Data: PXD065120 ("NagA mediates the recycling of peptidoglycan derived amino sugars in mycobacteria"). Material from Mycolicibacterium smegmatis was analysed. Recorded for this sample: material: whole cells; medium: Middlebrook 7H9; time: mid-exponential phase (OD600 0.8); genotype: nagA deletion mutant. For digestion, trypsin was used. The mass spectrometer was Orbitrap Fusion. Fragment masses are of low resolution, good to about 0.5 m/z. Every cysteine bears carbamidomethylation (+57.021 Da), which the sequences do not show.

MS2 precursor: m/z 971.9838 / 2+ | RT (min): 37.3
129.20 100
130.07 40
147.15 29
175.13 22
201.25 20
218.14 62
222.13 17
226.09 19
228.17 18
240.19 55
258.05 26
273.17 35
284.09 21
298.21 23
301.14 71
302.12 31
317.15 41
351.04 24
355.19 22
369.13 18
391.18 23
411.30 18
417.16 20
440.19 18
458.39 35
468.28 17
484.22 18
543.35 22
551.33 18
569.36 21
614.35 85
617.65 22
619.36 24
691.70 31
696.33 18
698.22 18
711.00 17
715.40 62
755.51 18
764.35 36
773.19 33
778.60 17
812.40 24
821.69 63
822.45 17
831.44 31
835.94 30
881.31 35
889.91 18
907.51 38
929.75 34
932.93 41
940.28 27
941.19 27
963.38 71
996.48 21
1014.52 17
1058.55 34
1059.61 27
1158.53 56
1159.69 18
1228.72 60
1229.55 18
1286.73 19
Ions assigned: 147.15: y1, 218.14: y2, 317.15: y3, 614.35: y6, 1058.55: y10, 1228.72: y12, 907.51: y17 2+, 258.05: b2, 458.39: b4, 1014.52: b9, 129.20: y1-H2O, 201.25: y2-NH3, 812.40: y8-H2O, 240.19: b2-H2O, 440.19: b4-H2O, 569.36: b5-H2O, 996.48: b9-H2O, 301.14: a3, 715.40: y7 or b6, 963.38: precursor-H2O 2+, 1059.61: y10 isotope, 1229.55: y12 isotope
ID: EKAEEQGLEVDTPAEVAK
Conf.: almost certain
Mods: none
Bond coverage: 10 of 17
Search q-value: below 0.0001
Protein: Ketol-acid reductoisomerase (NADP(+)) (ilvC, A0QUX8)
Protein positions: 56-73
Taxon: Mycolicibacterium smegmatis
Measured neutral mass: 1941.953 Da